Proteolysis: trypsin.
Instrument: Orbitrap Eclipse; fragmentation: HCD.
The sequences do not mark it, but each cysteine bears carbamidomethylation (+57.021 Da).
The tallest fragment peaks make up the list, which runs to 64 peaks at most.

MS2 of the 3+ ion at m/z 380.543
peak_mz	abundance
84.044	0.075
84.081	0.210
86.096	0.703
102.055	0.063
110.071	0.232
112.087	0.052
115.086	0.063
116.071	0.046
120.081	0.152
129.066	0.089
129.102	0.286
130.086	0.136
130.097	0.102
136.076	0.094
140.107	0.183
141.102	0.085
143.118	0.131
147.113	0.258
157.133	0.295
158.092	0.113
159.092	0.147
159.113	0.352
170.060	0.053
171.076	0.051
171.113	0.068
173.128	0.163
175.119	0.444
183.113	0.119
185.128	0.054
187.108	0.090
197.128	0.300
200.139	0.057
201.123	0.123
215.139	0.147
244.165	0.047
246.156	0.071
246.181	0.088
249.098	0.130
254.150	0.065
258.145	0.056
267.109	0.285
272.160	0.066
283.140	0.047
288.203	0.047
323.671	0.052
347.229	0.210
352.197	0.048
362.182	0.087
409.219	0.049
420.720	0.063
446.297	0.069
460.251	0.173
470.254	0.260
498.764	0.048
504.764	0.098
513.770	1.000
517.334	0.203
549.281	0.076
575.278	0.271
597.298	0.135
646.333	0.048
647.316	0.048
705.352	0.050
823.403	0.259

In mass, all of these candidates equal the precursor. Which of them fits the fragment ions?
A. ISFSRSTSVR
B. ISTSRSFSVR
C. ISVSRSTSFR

Option C. Number of matched b and y ions: 4 for A, 4 for B and 7 for C.

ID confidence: 0.99
Annotation: 175.119 = y1, 409.219 = y3, 597.298 = y5, 420.720 = y7++, 470.254 = y8++, 513.770 = y9++, 201.123 = b2, 158.092 = y1-NH3, 823.403 = y7-NH3, 504.764 = y9-H2O++, 183.113 = b2-H2O, 173.128 = a2, 86.096 = immonium L/I, 112.087 = immonium R-NH3, 120.081 = immonium F